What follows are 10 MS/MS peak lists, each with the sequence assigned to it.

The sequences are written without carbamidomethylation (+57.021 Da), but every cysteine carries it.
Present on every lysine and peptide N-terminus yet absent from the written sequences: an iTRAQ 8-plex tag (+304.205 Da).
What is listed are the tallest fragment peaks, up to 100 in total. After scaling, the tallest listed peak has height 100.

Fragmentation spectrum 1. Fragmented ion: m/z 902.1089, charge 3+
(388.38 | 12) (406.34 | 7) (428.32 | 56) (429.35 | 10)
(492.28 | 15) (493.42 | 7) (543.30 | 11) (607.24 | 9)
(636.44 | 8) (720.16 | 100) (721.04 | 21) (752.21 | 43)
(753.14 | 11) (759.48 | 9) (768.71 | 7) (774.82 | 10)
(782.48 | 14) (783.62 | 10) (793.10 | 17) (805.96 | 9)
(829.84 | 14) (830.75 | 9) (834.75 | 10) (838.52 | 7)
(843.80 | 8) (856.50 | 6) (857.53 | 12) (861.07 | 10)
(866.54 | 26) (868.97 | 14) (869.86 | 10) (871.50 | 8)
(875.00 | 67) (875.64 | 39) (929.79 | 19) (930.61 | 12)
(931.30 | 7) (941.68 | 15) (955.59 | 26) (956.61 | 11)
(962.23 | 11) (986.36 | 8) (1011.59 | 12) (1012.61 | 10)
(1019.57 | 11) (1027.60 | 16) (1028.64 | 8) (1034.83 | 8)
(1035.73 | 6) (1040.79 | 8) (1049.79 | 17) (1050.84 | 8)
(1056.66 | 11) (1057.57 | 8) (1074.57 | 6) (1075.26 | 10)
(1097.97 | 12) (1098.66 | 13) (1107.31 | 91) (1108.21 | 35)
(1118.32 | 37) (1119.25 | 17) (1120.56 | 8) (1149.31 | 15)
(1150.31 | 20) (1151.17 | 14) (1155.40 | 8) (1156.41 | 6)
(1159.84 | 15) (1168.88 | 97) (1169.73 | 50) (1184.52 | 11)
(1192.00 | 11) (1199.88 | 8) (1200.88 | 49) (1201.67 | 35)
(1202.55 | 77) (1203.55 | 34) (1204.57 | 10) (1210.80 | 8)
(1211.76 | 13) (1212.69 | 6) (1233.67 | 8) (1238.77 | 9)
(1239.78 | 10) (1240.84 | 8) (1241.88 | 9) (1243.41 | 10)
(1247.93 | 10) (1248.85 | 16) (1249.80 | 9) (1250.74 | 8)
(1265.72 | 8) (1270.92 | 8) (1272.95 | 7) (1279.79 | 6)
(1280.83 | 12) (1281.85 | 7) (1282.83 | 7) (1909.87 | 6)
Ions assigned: [(406.34, "b1+"), (492.28, "y4+"), (607.24, "y5+"), (752.21, "y13++"), (782.48, "b4+"), (793.10, "b11++"), (843.80, "b12++"), (941.68, "b14++"), (962.23, "y17++"), (1019.57, "y9+"), (1049.79, "b16++"), (1107.31, "b17++"), (1120.56, "y10+"), (1150.31, "y20++"), (1184.52, "b8-H2O+"), (1202.55, "b8+"), (1203.55, "b8+ M+1"), (1265.72, "b20++")]
Peptide matches:
1) TSCEFTGDILRTPVSEDM[Oxidation]LGR - 99%
Modifications: oxidation on M18
Intensity explained: 24%
Backbone bonds with an ion: 9 of 20
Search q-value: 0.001

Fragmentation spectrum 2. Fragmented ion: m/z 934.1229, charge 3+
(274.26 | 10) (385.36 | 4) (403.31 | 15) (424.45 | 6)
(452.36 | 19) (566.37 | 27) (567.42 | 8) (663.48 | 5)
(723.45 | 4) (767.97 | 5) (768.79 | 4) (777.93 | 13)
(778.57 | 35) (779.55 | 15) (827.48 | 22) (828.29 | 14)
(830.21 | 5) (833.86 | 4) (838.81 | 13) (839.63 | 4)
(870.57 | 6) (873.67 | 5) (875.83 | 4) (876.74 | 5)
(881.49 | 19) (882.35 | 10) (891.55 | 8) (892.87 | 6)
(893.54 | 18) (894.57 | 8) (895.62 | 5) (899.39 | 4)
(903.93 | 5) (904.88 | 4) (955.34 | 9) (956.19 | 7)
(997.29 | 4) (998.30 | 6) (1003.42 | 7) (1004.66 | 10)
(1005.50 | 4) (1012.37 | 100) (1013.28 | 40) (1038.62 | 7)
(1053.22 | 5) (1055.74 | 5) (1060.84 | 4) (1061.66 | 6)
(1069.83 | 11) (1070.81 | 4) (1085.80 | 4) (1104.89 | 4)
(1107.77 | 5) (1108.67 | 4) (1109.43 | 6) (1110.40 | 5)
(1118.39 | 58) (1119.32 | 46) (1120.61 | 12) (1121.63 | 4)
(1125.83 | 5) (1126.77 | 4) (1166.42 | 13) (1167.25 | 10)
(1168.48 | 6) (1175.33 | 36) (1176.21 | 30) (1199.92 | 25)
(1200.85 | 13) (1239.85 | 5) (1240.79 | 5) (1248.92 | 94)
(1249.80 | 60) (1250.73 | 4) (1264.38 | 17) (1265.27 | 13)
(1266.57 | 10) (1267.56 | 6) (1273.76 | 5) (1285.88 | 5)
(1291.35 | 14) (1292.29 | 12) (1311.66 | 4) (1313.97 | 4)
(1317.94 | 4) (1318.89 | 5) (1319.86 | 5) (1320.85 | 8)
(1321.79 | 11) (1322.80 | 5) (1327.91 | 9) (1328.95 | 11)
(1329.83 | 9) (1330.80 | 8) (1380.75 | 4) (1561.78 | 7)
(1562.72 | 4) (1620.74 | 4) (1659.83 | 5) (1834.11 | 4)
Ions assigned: [(274.26, "y2+"), (385.36, "y3-H2O+"), (403.31, "y3+"), (424.45, "a1+"), (452.36, "b1+"), (566.37, "b2+"), (567.42, "b2+ M+1"), (663.48, "b3+"), (767.97, "b11++"), (778.57, "b4+"), (779.55, "b4+ M+1"), (838.81, "y14++"), (891.55, "b5+"), (893.54, "y7+"), (894.57, "y7+ M+1"), (998.30, "b15++"), (1012.37, "y17++"), (1038.62, "b6+"), (1069.83, "y18++ or b16-NH3++"), (1118.39, "y19++"), (1125.83, "b7+"), (1126.77, "b7+ M+1"), (1175.33, "y20++"), (1199.92, "b18++"), (1264.38, "b19++"), (1266.57, "y10+"), (1267.56, "y10+ M+1"), (1313.97, "b20++")]
Peptide matches:
1) FNPDIFSPGVRFPESCQDEVR - 99%
Modifications: only the fixed ones
Intensity explained: 40%
Backbone bonds with an ion: 13 of 20
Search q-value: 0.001

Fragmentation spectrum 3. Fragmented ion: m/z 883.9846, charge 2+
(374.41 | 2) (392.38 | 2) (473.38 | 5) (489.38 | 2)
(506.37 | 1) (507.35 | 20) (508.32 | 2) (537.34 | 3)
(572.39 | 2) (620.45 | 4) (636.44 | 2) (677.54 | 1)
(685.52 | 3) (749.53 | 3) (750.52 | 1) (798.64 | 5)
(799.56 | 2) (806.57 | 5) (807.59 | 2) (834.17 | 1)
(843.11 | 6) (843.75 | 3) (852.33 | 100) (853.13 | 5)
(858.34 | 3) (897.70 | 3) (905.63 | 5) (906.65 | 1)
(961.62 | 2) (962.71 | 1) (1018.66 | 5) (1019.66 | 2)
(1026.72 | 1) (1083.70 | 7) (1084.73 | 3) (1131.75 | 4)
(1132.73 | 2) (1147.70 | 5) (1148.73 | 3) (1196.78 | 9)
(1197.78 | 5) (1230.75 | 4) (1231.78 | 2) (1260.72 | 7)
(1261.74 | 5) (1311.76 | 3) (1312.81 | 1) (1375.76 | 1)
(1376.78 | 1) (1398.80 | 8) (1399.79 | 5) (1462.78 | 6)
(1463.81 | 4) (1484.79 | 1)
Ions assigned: [(489.38, "b2-H2O+"), (507.35, "b2+"), (508.32, "b2+ M+1"), (537.34, "y5+"), (620.45, "b3+"), (636.44, "y6+"), (749.53, "y7+"), (750.52, "y7+ M+1"), (806.57, "b5+"), (807.59, "b5+ M+1"), (905.63, "b6+"), (906.65, "b6+ M+1"), (961.62, "y9+"), (962.71, "y9+ M+1"), (1018.66, "b7+"), (1019.66, "b7+ M+1"), (1131.75, "b8+"), (1132.73, "b8+ M+1"), (1147.70, "y11+"), (1148.73, "y11+ M+1"), (1230.75, "b9+"), (1231.78, "b9+ M+1"), (1260.72, "y12+"), (1261.74, "y12+ M+1")]
Peptide matches:
1) SDIGEVILVGGM[Oxidation]TR - 99%
Modifications: oxidation on M12
Intensity explained: 32%
Backbone bonds with an ion: 7 of 13
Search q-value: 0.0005

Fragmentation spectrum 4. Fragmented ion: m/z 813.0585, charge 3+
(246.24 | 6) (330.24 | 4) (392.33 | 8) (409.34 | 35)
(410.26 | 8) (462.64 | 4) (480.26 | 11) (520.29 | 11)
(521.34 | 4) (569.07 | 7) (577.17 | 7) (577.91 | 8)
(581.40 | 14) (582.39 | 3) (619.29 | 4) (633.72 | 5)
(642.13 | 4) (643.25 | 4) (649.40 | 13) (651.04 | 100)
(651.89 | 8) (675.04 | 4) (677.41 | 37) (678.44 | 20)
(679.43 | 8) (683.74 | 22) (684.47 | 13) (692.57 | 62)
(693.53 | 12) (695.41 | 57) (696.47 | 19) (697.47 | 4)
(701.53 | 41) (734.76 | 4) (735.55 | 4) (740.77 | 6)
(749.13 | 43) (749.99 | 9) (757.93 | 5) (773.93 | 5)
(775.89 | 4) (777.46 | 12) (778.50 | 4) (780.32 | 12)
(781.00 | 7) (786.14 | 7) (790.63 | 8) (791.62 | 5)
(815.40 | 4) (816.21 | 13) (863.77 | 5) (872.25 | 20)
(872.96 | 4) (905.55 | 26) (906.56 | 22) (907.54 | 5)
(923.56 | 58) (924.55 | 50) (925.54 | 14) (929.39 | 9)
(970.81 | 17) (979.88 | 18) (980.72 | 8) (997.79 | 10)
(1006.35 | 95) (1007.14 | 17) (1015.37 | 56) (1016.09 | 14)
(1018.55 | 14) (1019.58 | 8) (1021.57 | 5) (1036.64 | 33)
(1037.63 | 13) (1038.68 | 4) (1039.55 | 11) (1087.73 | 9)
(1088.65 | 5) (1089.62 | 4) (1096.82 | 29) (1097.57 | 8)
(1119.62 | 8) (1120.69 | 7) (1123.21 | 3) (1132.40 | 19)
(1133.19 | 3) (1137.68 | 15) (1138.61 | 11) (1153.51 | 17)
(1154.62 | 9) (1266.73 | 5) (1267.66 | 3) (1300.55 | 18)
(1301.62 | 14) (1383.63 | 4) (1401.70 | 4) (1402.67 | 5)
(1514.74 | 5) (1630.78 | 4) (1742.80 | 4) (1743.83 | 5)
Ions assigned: [(246.24, "y2+"), (392.33, "b1+"), (409.34, "y3+"), (410.26, "y3+ M+1"), (480.26, "y4+"), (520.29, "b2+"), (521.34, "b2+ M+1"), (581.40, "y5+"), (582.39, "y5+ M+1"), (649.40, "b3+"), (651.04, "b8++"), (677.41, "y6-H2O+"), (692.57, "b9-H2O++"), (695.41, "y6+"), (696.47, "y6+ M+1"), (701.53, "b9++"), (749.13, "b10-H2O++"), (777.46, "b4+"), (778.50, "b4+ M+1"), (815.40, "b11++"), (872.25, "b12++"), (905.55, "y8-H2O+"), (923.56, "y8+"), (929.39, "b13++"), (970.81, "b14-H2O++"), (979.88, "b14++"), (1006.35, "b15-H2O++"), (1015.37, "b15++"), (1021.57, "b6-H2O+"), (1036.64, "y9+"), (1037.63, "y9+ M+1"), (1039.55, "b6+"), (1087.73, "b16-H2O++"), (1096.82, "b16++"), (1119.62, "y10-H2O+"), (1123.21, "b17-H2O++"), (1132.40, "b17++"), (1137.68, "y10+"), (1138.61, "y10+ M+1"), (1153.51, "b7+"), (1154.62, "b7+ M+1"), (1266.73, "y11-H2O+"), (1267.66, "y11-H2O+ M+1"), (1300.55, "b8+"), (1301.62, "b8+ M+1"), (1401.70, "b9+"), (1514.74, "b10+"), (1742.80, "b12+"), (1743.83, "b12+ M+1")]
Peptide matches:
1) SQEQM[Oxidation]DNFTLDINTAYAR - 99%
Modifications: oxidation on M5
Intensity explained: 70%
Backbone bonds with an ion: 16 of 17
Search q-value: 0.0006

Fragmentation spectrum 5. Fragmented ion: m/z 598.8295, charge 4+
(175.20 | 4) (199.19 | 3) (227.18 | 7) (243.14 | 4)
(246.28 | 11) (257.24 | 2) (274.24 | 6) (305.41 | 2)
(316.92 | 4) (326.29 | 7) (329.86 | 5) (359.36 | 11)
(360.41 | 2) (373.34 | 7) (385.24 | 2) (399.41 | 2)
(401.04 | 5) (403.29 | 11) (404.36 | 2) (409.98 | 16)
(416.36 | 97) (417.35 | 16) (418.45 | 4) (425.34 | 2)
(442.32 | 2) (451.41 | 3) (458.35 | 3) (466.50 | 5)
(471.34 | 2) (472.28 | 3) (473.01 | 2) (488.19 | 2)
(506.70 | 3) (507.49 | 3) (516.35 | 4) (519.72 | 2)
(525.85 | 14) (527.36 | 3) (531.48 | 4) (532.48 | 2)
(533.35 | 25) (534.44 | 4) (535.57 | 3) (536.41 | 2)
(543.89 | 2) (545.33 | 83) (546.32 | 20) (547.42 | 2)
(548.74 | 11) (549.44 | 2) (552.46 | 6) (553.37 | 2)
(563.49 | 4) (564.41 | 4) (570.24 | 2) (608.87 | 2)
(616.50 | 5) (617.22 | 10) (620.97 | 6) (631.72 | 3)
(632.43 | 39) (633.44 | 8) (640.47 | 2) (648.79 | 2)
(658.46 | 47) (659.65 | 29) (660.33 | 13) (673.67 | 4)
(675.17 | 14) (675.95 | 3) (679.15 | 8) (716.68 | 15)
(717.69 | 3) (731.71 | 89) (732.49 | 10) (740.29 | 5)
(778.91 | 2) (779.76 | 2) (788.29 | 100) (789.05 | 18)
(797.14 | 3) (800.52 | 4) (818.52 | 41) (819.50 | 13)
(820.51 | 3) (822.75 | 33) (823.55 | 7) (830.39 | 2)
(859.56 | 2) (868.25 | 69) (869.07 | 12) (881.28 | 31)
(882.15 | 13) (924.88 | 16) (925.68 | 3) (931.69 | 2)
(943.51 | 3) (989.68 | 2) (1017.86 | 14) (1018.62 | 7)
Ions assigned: [(175.20, "y1+"), (246.28, "y2+"), (359.36, "y3+"), (360.41, "y3+ M+1"), (409.98, "y7++"), (416.36, "y4+"), (417.35, "y4+ M+1"), (527.36, "y5-H2O+"), (533.35, "b2+"), (534.44, "b2+ M+1"), (545.33, "y5+"), (546.32, "y5+ M+1"), (632.43, "b3+"), (633.44, "b3+ M+1"), (658.46, "y6+"), (675.17, "b9++"), (731.71, "b10++"), (788.29, "b11++"), (797.14, "y13++"), (800.52, "b5+"), (818.52, "y7+"), (819.50, "y7+ M+1"), (868.25, "b12++"), (881.28, "y15++"), (924.88, "b13++"), (1017.86, "b15++")]
Peptide matches:
1) IDVPANRYDLLCLEGLAR - 99%
Modifications: only the fixed ones
Intensity explained: 66%
Backbone bonds with an ion: 12 of 17
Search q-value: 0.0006

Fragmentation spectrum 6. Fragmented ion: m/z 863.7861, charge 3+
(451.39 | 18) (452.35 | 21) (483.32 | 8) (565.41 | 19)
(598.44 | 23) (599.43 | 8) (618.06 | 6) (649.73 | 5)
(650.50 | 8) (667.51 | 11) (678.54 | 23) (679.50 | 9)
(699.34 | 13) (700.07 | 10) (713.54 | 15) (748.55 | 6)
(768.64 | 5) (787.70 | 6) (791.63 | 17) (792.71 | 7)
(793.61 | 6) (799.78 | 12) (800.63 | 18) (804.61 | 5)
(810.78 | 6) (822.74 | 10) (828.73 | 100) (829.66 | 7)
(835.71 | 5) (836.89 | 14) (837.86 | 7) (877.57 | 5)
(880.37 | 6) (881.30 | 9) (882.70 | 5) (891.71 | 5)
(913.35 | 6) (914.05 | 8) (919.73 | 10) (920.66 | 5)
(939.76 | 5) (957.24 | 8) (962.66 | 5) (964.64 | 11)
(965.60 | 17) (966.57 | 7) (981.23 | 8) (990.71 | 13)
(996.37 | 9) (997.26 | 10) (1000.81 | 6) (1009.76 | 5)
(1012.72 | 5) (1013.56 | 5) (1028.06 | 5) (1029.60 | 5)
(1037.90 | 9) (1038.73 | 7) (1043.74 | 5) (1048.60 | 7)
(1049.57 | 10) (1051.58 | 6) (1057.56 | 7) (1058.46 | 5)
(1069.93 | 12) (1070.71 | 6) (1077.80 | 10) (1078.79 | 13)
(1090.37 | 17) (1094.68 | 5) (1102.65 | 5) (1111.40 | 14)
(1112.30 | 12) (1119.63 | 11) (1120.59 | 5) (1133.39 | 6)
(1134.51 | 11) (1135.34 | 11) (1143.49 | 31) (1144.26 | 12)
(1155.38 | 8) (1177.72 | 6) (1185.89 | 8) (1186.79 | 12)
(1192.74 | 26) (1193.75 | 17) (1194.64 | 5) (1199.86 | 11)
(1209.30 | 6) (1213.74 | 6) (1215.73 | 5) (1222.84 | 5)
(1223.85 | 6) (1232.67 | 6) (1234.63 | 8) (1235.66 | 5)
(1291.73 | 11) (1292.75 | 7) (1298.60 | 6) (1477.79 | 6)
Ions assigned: [(451.39, "y1+"), (452.35, "b1+"), (483.32, "y5++"), (565.41, "b2+"), (598.44, "y2+"), (599.43, "y2+ M+1"), (650.50, "a3+"), (678.54, "b3+"), (679.50, "b3+ M+1"), (699.34, "y9++"), (713.54, "y3+"), (791.63, "b4+"), (792.71, "b4+ M+1"), (800.63, "y11++"), (828.73, "y4+"), (829.66, "y4+ M+1"), (919.73, "b5+"), (920.66, "b5+ M+1"), (965.60, "y5+"), (966.57, "y5+ M+1"), (990.71, "b6+"), (1069.93, "y16++ or b16++"), (1077.80, "b7+"), (1094.68, "y6-H2O+"), (1192.74, "b8+"), (1193.75, "b8+ M+1"), (1291.73, "b9+"), (1292.75, "b9+ M+1"), (1298.60, "y8+"), (1477.79, "b11+")]
Peptide matches:
1) FILIQASDVGEM[Oxidation]HDDFK - 99%
Modifications: oxidation on M12
Intensity explained: 46%
Backbone bonds with an ion: 15 of 16
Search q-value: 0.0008

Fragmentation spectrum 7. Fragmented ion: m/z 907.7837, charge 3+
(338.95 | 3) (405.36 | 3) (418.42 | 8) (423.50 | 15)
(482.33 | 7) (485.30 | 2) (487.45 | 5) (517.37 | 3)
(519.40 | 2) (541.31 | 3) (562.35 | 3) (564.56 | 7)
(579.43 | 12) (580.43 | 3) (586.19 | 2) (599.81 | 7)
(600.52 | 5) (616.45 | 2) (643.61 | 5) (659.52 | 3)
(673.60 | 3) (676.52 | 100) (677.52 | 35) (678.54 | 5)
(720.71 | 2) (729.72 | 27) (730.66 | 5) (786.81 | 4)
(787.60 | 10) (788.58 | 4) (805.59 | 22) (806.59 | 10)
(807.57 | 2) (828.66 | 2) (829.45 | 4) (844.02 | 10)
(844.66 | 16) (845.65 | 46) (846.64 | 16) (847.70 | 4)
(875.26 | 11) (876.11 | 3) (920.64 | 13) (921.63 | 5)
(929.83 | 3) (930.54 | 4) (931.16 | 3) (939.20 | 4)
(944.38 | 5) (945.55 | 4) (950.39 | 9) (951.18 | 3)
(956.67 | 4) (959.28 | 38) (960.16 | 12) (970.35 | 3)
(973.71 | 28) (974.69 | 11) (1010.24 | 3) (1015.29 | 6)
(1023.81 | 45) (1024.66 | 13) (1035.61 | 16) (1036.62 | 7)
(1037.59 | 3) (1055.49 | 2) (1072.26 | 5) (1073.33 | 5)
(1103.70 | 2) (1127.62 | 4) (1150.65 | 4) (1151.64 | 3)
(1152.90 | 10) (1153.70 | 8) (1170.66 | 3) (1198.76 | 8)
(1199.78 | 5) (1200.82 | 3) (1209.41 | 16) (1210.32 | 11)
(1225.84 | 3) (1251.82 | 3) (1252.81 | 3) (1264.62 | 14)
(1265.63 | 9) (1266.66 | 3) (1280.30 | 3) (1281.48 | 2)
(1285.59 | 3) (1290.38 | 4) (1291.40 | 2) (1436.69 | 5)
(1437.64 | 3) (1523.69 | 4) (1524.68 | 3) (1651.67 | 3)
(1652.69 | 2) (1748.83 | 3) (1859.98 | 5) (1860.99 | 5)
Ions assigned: [(418.42, "b1+"), (423.50, "b5++"), (482.33, "y4+"), (487.45, "b6++"), (564.56, "b8++"), (579.43, "y5+"), (580.43, "y5+ M+1"), (643.61, "b10++"), (659.52, "y6-NH3+"), (673.60, "b3+"), (676.52, "y6+"), (677.52, "y6+ M+1"), (729.72, "b12++"), (787.60, "y7-H2O+"), (805.59, "y7+"), (806.59, "y7+ M+1"), (828.66, "b5-NH3+"), (844.02, "b14++"), (845.65, "b5+"), (846.64, "b5+ M+1"), (875.26, "y17++"), (920.64, "y8+"), (921.63, "y8+ M+1"), (939.20, "y18++"), (950.39, "b16-H2O++ or b16-NH3++"), (956.67, "b6-NH3+"), (959.28, "b16++"), (973.71, "b6+"), (974.69, "b6+ M+1"), (1023.81, "b17++"), (1035.61, "y9+"), (1036.62, "y9+ M+1"), (1072.26, "b18++"), (1150.65, "y10+"), (1151.64, "y10+ M+1"), (1152.90, "y22++"), (1198.76, "b9+"), (1199.78, "b9+ M+1"), (1225.84, "b21++"), (1264.62, "y11+"), (1265.63, "y11+ M+1"), (1436.69, "y13+"), (1437.64, "y13+ M+1"), (1523.69, "y14+"), (1524.68, "y14+ M+1"), (1748.83, "y17+")]
Peptide matches:
1) IVRGDQPGASGDNDDDEPPPLPR - 99%
Modifications: only the fixed ones
Intensity explained: 72%
Backbone bonds with an ion: 16 of 22
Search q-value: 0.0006

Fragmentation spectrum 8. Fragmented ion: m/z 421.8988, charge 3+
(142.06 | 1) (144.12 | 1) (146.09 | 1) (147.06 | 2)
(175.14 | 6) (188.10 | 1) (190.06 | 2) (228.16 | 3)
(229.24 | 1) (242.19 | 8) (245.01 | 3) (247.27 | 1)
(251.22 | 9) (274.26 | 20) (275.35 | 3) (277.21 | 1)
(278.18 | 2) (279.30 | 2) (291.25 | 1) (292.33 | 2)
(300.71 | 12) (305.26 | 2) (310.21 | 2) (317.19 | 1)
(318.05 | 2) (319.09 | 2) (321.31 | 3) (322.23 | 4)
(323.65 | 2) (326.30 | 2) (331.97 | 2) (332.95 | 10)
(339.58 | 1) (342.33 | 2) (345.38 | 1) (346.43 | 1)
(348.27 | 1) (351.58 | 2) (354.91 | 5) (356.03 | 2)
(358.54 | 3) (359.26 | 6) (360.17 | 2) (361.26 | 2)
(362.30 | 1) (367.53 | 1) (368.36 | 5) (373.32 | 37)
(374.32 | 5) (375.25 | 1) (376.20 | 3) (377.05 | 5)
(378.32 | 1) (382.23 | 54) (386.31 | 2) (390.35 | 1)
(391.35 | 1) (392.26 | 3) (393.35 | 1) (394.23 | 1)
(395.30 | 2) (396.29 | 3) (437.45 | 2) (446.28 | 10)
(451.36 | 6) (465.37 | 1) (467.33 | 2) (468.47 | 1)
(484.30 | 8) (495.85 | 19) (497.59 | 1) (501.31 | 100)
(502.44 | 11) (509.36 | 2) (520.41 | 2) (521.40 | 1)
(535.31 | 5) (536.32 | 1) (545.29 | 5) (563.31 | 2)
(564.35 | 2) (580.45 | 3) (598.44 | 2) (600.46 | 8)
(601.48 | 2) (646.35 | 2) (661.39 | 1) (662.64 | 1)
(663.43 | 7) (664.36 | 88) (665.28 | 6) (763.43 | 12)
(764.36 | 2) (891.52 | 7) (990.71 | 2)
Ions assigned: [(175.14, "y1+"), (242.19, "y4-H2O++"), (251.22, "y4++"), (274.26, "y2+"), (300.71, "y5++"), (332.95, "b3++"), (373.32, "y3+"), (374.32, "y3+ M+1"), (382.23, "b4++"), (392.26, "a1+"), (446.28, "b5++"), (484.30, "y4-NH3+"), (495.85, "b6++"), (501.31, "y4+"), (502.44, "y4+ M+1"), (535.31, "b2+"), (536.32, "b2+ M+1"), (600.46, "y5+"), (601.48, "y5+ M+1"), (646.35, "b3-H2O+"), (664.36, "b3+"), (665.28, "b3+ M+1"), (763.43, "b4+"), (764.36, "b4+ M+1"), (891.52, "b5+")]
Peptide matches:
1) DDEVQVVR - 99%
Modifications: only the fixed ones
Intensity explained: 75%
Backbone bonds with an ion: 6 of 7
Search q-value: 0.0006

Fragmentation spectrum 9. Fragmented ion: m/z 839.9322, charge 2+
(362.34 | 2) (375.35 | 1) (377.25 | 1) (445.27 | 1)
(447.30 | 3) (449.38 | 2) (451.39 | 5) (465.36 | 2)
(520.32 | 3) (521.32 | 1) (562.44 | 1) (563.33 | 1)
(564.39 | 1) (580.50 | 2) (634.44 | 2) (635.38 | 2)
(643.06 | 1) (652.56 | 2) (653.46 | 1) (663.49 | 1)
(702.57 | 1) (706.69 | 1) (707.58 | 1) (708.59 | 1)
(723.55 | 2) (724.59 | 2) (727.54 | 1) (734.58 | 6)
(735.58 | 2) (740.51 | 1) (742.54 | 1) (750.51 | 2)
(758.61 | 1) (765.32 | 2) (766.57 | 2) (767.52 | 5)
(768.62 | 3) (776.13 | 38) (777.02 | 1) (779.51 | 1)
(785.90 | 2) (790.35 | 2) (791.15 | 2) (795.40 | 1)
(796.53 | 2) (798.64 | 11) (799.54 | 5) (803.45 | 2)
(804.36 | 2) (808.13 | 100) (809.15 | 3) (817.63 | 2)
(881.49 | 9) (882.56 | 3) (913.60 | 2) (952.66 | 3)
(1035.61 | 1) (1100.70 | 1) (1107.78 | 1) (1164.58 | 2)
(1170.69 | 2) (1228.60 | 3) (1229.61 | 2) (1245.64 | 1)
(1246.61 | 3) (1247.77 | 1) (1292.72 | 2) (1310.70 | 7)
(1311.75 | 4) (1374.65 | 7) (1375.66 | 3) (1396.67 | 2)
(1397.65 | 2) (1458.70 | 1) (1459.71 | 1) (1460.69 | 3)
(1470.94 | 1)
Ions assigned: [(451.39, "y1+"), (766.57, "b5+"), (798.64, "y4+"), (799.54, "y4+ M+1"), (881.49, "b6+"), (882.56, "b6+ M+1"), (952.66, "b7+"), (1170.69, "y8+"), (1228.60, "b9+"), (1229.61, "b9+ M+1")]
Peptide matches:
1) GM[Oxidation]GSLDAM[Oxidation]EK - 90%
Modifications: oxidation on M2 and oxidation on M8
Intensity explained: 14%
Backbone bonds with an ion: 5 of 9
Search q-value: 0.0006

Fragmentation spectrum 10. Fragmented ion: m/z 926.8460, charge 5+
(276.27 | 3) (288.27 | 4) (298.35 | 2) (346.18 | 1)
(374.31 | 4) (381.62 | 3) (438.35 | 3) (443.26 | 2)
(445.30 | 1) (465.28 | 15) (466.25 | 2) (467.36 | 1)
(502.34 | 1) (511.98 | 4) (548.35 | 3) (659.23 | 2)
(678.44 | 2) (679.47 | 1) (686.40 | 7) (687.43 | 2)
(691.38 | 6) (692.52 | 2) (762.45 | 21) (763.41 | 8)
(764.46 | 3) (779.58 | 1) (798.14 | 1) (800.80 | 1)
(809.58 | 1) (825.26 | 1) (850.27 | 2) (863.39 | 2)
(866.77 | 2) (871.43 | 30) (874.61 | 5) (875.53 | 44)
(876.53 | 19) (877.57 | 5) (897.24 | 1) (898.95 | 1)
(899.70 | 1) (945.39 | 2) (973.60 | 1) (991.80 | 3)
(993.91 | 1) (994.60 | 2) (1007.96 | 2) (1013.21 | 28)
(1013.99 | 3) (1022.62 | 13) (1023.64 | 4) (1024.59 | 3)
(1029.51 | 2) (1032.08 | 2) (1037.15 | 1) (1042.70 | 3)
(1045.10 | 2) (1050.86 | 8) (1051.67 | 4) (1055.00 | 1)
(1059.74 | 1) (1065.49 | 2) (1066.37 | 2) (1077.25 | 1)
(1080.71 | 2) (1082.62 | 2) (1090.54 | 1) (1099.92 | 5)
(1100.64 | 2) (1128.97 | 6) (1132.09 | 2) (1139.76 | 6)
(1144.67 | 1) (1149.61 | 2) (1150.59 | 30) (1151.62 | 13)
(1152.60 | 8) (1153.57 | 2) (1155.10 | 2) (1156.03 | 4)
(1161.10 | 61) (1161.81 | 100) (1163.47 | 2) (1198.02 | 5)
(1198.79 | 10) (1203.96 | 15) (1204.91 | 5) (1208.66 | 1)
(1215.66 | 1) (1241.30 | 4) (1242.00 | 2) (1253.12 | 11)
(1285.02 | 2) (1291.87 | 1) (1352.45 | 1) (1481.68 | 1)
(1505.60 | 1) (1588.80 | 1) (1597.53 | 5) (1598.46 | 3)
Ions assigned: [(288.27, "y2+"), (465.28, "b1+"), (466.25, "b1+ M+1"), (691.38, "b3+"), (692.52, "b3+ M+1"), (762.45, "b4+"), (763.41, "b4+ M+1"), (875.53, "b5+"), (876.53, "b5+ M+1"), (1013.21, "y23+++"), (1022.62, "b6+"), (1023.64, "b6+ M+1"), (1050.86, "y24+++"), (1150.59, "b7+"), (1151.62, "b7+ M+1"), (1161.10, "y27+++"), (1203.96, "y28+++")]
Peptide matches:
1) CPEALFQPSFLGM[Oxidation]ESCGIHETTFNSIM[Oxidation]KCDVDIR - 98%
Modifications: oxidation on M13 and oxidation on M27
Intensity explained: 46%
Backbone bonds with an ion: 9 of 33
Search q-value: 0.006

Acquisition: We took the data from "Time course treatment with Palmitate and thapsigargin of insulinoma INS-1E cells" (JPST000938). The sample is from Rattus rattus. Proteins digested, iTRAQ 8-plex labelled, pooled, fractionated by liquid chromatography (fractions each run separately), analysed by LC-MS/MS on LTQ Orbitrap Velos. Enzyme: trypsin. Data were collected with CID fragmentation on LTQ Orbitrap Velos. Fragment masses are of low resolution, good to about 0.5 m/z.